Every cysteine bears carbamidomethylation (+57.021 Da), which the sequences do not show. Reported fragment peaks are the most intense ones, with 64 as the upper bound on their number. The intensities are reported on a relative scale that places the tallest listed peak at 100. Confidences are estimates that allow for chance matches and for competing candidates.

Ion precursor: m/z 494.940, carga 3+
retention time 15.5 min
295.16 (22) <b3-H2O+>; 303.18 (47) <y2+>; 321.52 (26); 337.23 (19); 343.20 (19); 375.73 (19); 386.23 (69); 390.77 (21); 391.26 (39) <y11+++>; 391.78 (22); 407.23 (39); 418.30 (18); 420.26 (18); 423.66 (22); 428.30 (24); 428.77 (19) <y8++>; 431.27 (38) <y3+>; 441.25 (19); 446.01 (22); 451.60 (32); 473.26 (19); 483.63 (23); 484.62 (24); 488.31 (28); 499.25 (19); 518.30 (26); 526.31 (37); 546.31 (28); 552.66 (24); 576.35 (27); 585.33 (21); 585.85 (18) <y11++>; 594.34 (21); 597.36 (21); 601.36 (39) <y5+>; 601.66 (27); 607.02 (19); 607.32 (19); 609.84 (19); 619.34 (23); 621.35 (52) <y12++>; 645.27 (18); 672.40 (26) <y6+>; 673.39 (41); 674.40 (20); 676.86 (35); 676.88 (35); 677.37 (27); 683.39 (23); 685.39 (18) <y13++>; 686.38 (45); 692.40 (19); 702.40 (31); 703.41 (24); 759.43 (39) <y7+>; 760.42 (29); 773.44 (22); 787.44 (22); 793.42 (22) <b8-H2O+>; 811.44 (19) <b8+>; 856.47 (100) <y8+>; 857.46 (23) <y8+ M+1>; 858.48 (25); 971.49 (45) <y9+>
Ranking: {"LQAAKDPSAVAKHF": 0.99}
Mods: none
Bond coverage: 10 of 13
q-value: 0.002
Taxon: Homo sapiens
Neutral mass: 1481.798 Da
Stretches of unproven order: A4-K5, V10-A11, H13-F14

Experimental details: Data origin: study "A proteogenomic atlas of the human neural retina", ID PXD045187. The sample was sourced from Homo sapiens. Proteogenomic atlas of the healthy human neural retina, combining long-read RNA sequencing, whole-genome sequencing and shotgun proteomics to find novel transcript and protein isoforms. Neural retina from three donors without visual impairment was digested with several proteases to maximise coverage and searched against a custom database of predicted novel open reading frames. Recorded for this sample: material: neural retina; clinical group: healthy (no visual impairment). Enzyme used for proteolysis: chymotrypsin. Recorded on timsTOF Pro 2. Fragment masses are of low resolution, good to about 0.5 m/z.